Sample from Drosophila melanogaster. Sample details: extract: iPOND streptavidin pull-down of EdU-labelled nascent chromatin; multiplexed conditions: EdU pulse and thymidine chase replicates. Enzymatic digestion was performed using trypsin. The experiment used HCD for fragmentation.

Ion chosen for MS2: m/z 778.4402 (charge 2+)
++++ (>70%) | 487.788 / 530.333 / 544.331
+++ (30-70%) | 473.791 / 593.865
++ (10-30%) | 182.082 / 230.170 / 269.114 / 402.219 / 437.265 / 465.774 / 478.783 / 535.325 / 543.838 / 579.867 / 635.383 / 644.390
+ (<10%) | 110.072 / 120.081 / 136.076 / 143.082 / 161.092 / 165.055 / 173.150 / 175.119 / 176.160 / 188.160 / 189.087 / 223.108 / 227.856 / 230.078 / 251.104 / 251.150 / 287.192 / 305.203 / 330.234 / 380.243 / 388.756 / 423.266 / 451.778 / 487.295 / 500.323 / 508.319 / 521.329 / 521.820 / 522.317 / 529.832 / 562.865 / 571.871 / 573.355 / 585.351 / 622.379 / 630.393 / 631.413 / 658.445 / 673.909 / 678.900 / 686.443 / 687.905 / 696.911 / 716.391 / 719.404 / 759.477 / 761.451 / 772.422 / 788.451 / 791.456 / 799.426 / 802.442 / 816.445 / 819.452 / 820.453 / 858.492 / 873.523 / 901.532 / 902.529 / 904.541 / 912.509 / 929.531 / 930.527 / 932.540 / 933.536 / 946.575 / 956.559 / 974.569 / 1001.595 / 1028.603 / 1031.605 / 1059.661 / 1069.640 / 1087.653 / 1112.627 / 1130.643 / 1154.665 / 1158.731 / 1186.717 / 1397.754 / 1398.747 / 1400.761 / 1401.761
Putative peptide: [TMT6plex]-GDK[TMT6plex]NTIVTSY (prob. 99%)
Chemical formula: C63[13C]8H116N14[15N]2O22; Calculated monoisotopic mass: 1554.8659 Da; Intensity explained: 53%; Backbone bonds with an ion: 9 of 9; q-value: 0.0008; Protein: Aconitate hydratase, mitochondrial (mAcon1, Q9VIE8); Organism: Drosophila melanogaster; Observed mass: 1554.866 Da; Cleavage: one end was not made by the enzyme
Marked peaks: 136.076 = immonium Y, 161.092 = internal TS-CO, 182.082 = y1, 189.087 = internal TS, 230.170 = tag ion, 251.104 = y2-H2O, 269.114 = y2, 287.192 = b1, 402.219 = b2, 478.783 = b5-H2O^2, 487.788 = b5^2, 535.325 = b6-H2O^2, 544.331 = b6^2, 573.355 = internal K[TMT6plex]NT, 585.351 = b7-NH3^2, 593.865 = b7^2, 635.383 = b8-H2O^2, 644.390 = b8^2, 678.900 = b9-H2O^2, 686.443 = internal K[TMT6plex]NTI, 687.905 = b9^2, 759.477 = b3, 873.523 = b4, 946.575 = a5, 956.559 = b5-H2O, 974.569 = b5, 1059.661 = a6, 1069.640 = b6-H2O, 1087.653 = b6, 1154.665 = y8, 1158.731 = a7, 1186.717 = b7